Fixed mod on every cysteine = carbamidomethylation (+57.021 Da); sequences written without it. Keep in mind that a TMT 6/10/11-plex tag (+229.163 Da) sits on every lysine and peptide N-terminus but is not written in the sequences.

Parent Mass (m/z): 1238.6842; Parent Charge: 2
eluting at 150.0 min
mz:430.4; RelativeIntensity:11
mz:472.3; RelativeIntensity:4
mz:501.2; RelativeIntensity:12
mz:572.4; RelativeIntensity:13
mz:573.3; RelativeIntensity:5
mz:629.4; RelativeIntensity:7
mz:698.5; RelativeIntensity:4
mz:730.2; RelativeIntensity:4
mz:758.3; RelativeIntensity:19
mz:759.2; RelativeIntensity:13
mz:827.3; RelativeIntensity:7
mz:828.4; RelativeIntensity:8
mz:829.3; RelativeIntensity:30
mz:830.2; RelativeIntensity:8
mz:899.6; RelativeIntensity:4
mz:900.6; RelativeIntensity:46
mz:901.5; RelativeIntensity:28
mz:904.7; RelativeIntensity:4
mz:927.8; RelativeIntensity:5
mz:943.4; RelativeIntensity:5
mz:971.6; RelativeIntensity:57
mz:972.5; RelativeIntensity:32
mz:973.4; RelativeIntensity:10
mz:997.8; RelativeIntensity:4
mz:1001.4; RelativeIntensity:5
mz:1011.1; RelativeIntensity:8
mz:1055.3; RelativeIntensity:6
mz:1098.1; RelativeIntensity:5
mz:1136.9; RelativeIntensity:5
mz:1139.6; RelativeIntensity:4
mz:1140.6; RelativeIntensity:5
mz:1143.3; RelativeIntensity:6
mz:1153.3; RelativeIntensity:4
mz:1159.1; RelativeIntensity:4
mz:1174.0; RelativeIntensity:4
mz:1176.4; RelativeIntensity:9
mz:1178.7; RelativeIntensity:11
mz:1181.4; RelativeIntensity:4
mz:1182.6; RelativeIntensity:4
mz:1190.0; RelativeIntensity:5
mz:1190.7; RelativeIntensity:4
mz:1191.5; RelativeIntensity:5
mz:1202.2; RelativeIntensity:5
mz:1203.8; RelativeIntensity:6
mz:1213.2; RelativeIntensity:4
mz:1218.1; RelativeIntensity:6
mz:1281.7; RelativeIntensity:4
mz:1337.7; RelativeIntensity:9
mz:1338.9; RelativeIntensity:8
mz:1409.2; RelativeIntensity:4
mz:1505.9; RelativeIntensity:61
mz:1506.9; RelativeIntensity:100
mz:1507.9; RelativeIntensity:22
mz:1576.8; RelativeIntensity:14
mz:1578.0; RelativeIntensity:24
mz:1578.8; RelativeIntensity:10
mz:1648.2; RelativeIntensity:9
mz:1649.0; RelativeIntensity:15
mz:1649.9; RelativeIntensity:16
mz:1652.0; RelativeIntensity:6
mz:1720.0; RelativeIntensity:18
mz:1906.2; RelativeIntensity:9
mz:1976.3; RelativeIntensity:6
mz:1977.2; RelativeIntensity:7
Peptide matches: {"EAAAGEAAAPAGPQLDELLLLAR": 0.99}
PTMs: only the fixed ones; Molecular formula: C106[13C]4H183N28[15N]O35; Calculated monoisotopic mass: 2475.3536 Da; Error: +0.1 ppm; Intensity explained: 63%; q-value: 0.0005; Species: Paratrimastix pyriformis; Precursor neutral mass: 2475.354 Da; Order not fixed by the main ion series: E1-A2, P10-A11, G12-D16, L20-R23
Ions assigned: [(1506.9, "a15"), (1505.9, "y14"), (971.6, "b9"), (900.6, "b8"), (972.5, "b9 13C"), (829.3, "b7"), (901.5, "b8 13C"), (758.3, "b6"), (1576.8, "y15"), (572.4, "b4"), (501.2, "b3"), (1178.7, "b12-H2O"), (430.4, "b2"), (1648.2, "y16"), (1337.7, "y12"), (830.2, "b7 13C"), (629.4, "b5"), (1977.2, "y20 13C"), (827.3, "y7"), (1976.3, "y20"), (573.3, "b4 13C"), (698.5, "y6"), (472.3, "y4"), (1139.6, "b11")]

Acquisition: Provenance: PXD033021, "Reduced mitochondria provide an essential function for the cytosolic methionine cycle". Sample origin: Paratrimastix pyriformis. The sample: material: cells; tmt channels: differential centrifugation subcellular fractions (LOPIT). The protease used was trypsin. Setup: Orbitrap Fusion, CID. Low-resolution MS/MS; allow 0.5 m/z on fragment masses.